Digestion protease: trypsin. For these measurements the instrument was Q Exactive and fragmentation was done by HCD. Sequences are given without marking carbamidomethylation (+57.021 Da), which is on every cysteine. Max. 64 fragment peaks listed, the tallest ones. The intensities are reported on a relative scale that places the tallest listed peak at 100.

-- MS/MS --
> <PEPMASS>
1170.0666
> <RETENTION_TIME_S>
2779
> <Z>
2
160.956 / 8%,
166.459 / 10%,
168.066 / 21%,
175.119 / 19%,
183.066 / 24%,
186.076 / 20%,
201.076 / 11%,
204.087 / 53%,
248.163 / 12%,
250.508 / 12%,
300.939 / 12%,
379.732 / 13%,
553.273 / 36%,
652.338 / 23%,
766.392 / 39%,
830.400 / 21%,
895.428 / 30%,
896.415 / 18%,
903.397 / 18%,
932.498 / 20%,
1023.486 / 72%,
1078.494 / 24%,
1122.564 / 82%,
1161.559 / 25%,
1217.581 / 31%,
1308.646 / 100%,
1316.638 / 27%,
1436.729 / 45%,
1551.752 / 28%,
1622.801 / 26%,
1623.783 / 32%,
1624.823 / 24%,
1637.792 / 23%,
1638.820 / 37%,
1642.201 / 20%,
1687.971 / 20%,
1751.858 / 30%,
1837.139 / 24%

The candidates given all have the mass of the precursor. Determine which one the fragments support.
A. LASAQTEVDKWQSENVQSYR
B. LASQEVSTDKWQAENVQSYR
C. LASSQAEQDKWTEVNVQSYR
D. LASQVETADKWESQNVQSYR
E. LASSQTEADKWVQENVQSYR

Option E. A count of matched b and y ions gives 6 for A, 5 for B, 4 for C, 4 for D and 15 for E.

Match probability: 99%
Fragment annotation: 175.119 y(1), 553.273 y(4), 652.338 y(5), 766.392 y(6), 895.428 y(7), 903.397 b(9), 1023.486 y(8), 1122.564 y(9), 1161.559 parent-NH3²⁺, 1217.581 b(11), 1308.646 y(10), 1316.638 b(12), 1436.729 y(11), 1551.752 y(12), 1622.801 y(13), 1751.858 y(14)